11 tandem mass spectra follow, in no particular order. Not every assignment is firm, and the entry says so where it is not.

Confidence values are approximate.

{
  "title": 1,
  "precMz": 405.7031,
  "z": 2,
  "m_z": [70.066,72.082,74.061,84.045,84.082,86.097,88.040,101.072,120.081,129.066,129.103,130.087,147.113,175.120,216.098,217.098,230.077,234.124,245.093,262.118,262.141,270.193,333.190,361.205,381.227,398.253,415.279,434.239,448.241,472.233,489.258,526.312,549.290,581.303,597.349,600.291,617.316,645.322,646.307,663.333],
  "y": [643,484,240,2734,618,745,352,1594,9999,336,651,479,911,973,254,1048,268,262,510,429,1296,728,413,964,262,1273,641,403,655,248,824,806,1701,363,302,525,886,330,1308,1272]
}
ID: FNTSVDK
Confidence in the match: very high
Peak annotations: 147.113 y1+ | 262.141 y2+ | 448.241 y4+ | 549.290 y5+ | 663.333 y6+ | 262.118 b2+ | 129.103 y1-H2O+ | 130.087 y1-NH3+ | 645.322 y6-H2O+ | 646.307 y6-NH3+ | 245.093 b2-NH3+ | 234.124 a2+ | 216.098 internal-NT | 72.082 immonium V | 74.061 immonium T | 84.082 immonium K-NH3 | 88.040 immonium D | 120.081 immonium F

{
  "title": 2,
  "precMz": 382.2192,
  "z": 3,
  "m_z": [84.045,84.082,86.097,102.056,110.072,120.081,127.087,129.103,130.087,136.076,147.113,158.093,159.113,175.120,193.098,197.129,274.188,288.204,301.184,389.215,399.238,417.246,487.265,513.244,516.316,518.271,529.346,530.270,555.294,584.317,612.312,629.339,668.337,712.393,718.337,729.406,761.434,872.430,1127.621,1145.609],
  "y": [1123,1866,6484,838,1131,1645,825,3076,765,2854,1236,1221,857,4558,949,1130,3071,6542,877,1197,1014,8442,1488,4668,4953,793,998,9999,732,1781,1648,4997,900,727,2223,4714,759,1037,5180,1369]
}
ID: K[+43.0058]RSDVVEIR
Confidence in the match: moderate
Peak annotations: 175.120 y1+ | 288.204 y2+ | 417.246 y3+ | 516.316 y4+ | 530.270 b4+ | 629.339 b5+ | 158.093 y1-NH3+ | 399.238 y3-H2O+ | 513.244 b4-NH3+ | 612.312 b5-NH3+ | 84.045 immonium E-H2O | 86.097 immonium L/I | 102.056 immonium E

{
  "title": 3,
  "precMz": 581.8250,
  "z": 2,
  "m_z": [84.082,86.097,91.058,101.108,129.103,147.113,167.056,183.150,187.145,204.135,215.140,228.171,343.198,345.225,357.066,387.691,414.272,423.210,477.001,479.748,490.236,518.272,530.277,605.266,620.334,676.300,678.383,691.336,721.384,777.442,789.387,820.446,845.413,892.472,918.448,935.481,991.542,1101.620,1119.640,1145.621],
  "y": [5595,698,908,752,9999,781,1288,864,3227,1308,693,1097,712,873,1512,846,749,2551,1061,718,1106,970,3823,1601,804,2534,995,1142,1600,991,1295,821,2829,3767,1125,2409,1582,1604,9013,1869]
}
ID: KVDVTGTSK[+43.0058]GK
Confidence in the match: low
Peak annotations: 147.113 y1+ | 204.135 y2+ | 620.334 y6+ | 721.384 y7+ | 820.446 y8+ | 935.481 y9+ | 228.171 b2+ | 343.198 b3+ | 129.103 y1-H2O+ | 918.448 y9-NH3+ | 101.108 a1+ | 84.082 immonium K-NH3

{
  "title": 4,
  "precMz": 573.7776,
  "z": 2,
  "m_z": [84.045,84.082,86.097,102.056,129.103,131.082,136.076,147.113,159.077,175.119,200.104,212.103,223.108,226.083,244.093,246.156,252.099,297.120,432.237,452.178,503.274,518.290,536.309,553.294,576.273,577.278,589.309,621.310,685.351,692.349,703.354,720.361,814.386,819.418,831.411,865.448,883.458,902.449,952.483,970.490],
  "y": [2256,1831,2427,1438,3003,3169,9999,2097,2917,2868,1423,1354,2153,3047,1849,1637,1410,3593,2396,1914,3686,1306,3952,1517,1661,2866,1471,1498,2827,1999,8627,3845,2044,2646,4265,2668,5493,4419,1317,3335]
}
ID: ENAQEAAWAR as its M+1 isotope
Confidence in the match: high
Peak annotations: 175.119 y1+ | 246.156 y2+ | 432.237 y3+ | 503.274 y4+ | 703.354 y6+ | 831.411 y7+ | 902.449 y8+ | 244.093 b2+ | 814.386 y7-NH3+ | 226.083 b2-H2O+ | 297.120 b3-H2O+ | 102.056 a1+ | 84.045 immonium E-H2O

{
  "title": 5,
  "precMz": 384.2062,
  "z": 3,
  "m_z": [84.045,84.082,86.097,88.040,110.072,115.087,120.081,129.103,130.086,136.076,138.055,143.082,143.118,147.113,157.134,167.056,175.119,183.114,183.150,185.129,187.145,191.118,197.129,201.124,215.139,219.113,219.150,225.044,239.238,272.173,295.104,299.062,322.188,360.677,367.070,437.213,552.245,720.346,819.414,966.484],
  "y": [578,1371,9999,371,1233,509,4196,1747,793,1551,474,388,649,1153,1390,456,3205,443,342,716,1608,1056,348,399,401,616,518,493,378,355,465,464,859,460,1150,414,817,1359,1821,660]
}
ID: IAFVNKMD[+57.0215]R
Confidence in the match: very low
Other candidates: IAFVNK[+57.0215]MDR [very low]; IAFVNKM[+57.0215]DR [very low]
Same sequence; the site is what is uncertain.
Peak annotations (best match): 175.119 y1+ | 720.346 y5+ | 360.677 y5++ | 819.414 y6+ | 966.484 y7+ | 185.129 b2+ | 157.134 a2+ | 191.118 internal-AF-CO | 219.113 internal-AF | 84.082 immonium K-NH3 | 86.097 immonium L/I | 120.081 immonium F

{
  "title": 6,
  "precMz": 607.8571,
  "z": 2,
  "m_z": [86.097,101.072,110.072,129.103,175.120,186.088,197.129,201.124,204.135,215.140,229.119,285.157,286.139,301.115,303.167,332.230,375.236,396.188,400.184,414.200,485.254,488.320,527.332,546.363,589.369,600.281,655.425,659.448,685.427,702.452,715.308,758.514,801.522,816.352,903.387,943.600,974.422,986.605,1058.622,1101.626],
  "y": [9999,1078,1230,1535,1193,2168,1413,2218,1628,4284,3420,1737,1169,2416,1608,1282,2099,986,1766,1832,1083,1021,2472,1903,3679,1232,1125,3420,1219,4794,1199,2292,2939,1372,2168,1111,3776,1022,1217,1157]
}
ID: IDGQVITIK[+43.0058]GK
Confidence in the match: high
Peak annotations: 204.135 y2+ | 375.236 y3+ | 488.320 y4+ | 589.369 y5+ | 702.452 y6+ | 801.522 y7+ | 986.605 y9+ | 1101.626 y10+ | 229.119 b2+ | 286.139 b3+ | 414.200 b4+ | 129.103 y1-H2O+ | 685.427 y6-NH3+ | 396.188 b4-H2O+ | 201.124 a2+ | 186.088 internal-GQ | 197.129 internal-IT-H2O | 215.140 internal-IT | 285.157 internal-GQV | 301.115 internal-DGQ | 400.184 internal-DGQV | 86.097 immonium L/I | 101.072 immonium Q

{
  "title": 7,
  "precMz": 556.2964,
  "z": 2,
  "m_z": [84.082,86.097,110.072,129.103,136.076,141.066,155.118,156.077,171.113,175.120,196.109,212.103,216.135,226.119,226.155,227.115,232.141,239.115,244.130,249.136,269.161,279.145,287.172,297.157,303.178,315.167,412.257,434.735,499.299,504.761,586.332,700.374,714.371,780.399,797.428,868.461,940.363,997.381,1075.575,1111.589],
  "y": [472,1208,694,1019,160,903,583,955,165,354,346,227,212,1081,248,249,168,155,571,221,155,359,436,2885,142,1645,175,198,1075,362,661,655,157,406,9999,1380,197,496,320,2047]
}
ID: [+27.9949]-SKAPNSPVAGR
Confidence in the match: low
Other candidates: S[+27.9949]KAPNSPVAGR [very low]
Same sequence; the site is what is uncertain.
Peak annotations (best match): 175.120 y1+ | 232.141 y2+ | 303.178 y3+ | 499.299 y5+ | 586.332 y6+ | 700.374 y7+ | 797.428 y8+ | 868.461 y9+ | 434.735 y9++ | 244.130 b2+ | 315.167 b3+ | 780.399 y8-NH3+ | 226.119 b2-H2O+ | 297.157 b3-H2O+ | 216.135 a2+ | 287.172 a3+ | 1111.589 prec+ | 171.113 internal-VA | 212.103 internal-PN | 84.082 immonium K-NH3

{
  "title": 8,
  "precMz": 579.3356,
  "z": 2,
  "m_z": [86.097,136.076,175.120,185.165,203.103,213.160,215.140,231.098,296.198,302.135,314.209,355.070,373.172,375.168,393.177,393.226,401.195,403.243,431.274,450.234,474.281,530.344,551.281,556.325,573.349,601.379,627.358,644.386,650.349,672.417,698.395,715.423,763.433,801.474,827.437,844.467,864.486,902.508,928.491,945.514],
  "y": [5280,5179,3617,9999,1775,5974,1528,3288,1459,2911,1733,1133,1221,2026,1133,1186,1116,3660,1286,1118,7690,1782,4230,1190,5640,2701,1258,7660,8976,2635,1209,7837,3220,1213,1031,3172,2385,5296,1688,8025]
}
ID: VLTEAAVAGK[+43.0058]R
Confidence in the match: high
Peak annotations: 175.120 y1+ | 403.243 y3+ | 474.281 y4+ | 573.349 y5+ | 644.386 y6+ | 715.423 y7+ | 844.467 y8+ | 945.514 y9+ | 213.160 b2+ | 314.209 b3+ | 556.325 y5-NH3+ | 627.358 y6-NH3+ | 698.395 y7-NH3+ | 827.437 y8-NH3+ | 928.491 y9-NH3+ | 296.198 b3-H2O+ | 185.165 a2+ | 203.103 internal-TE-CO | 215.140 internal-LT | 231.098 internal-TE | 302.135 internal-TEA | 373.172 internal-TEAA | 86.097 immonium L/I

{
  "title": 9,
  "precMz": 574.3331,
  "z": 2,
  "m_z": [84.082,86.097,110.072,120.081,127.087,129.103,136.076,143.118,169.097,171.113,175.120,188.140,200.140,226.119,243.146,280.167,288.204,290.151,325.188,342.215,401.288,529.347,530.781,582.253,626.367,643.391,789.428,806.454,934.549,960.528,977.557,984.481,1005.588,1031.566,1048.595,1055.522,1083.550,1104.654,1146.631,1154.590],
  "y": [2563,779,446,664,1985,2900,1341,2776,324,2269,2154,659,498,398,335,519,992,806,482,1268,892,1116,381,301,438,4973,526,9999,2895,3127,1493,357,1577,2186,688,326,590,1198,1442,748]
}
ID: VAK[+43.0058]YNQLIR
Confidence in the match: high
Peak annotations: 175.120 y1+ | 288.204 y2+ | 401.288 y3+ | 529.347 y4+ | 643.391 y5+ | 806.454 y6+ | 977.557 y7+ | 1048.595 y8+ | 171.113 b2+ | 342.215 b3+ | 626.367 y5-NH3+ | 789.428 y6-NH3+ | 960.528 y7-NH3+ | 1031.566 y8-NH3+ | 325.188 b3-NH3+ | 143.118 a2+ | 243.146 internal-AK[+43.0058] | 86.097 immonium L/I | 136.076 immonium Y

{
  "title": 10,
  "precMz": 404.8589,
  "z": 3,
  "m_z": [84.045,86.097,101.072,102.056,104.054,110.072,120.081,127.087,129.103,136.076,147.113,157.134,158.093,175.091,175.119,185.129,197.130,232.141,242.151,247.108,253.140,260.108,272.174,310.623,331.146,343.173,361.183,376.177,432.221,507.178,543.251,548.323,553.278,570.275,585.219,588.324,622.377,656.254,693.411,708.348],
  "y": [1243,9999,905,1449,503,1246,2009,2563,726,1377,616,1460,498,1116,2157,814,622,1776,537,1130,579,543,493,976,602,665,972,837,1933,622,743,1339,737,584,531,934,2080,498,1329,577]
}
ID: AMQLIAEAEGR plus an aluminium ion in place of three protons (+23.958 Da), site not determined
Confidence in the match: high
Peak annotations: 175.119 y1+ | 232.141 y2+ | 361.183 y3+ | 432.221 y4+ | 585.219 y5+ | 656.254 y6+ | 331.146 b3+ | 158.093 y1-NH3+ | 343.173 y3-H2O+ | 376.177 y7-H2O++ | 175.091 a2+ | 157.134 internal-IA-CO | 185.129 internal-IA | 242.151 internal-QL | 260.108 internal-MQ | 84.045 immonium E-H2O | 86.097 immonium L/I | 101.072 immonium Q | 102.056 immonium E | 104.054 immonium M

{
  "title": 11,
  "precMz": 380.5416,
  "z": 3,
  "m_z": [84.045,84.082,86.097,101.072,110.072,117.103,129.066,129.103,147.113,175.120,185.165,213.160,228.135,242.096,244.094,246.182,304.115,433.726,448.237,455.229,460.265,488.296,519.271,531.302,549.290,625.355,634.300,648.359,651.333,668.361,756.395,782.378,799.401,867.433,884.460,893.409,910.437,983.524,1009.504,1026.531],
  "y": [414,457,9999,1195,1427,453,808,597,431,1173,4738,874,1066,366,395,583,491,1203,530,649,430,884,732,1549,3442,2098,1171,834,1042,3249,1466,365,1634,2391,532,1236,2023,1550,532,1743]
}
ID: IVQMHANK[+43.0058]R
Confidence in the match: high
Peak annotations: 175.120 y1+ | 460.265 y3+ | 531.302 y4+ | 668.361 y5+ | 799.401 y6+ | 1026.531 y8+ | 213.160 b2+ | 651.333 y5-NH3+ | 782.378 y6-NH3+ | 910.437 y7-NH3+ | 1009.504 y8-NH3+ | 455.229 b4-NH3+ | 185.165 a2+ | 228.135 internal-VQ | 84.045 immonium Q-NH3 | 86.097 immonium L/I | 101.072 immonium Q | 110.072 immonium H

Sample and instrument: The sample under study is from Enterobacter cloacae. The study tests whether the membrane-permeabilizing enhancer NV716 lets oxadiazolone (OX) and cyclipostin/cyclophostin (CyC) inhibitors act on Enterobacter cloacae. It identifies their protein targets by click-chemistry activity-based protein profiling. Cultures were treated with alkyne probes iBPyneOX or CyC32yne plus NV716, or DMSO plus NV716 as the control. Biotin-clicked proteins were enriched on streptavidin and compared by label-free quantification. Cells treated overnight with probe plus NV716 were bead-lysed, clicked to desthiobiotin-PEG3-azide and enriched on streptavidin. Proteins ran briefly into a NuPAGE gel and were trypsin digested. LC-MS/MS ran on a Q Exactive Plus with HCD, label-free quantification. Enzymatic digestion was performed using trypsin. Acquired on Q Exactive Plus. Charge deconvolution was applied to those fragments whose charge was readable.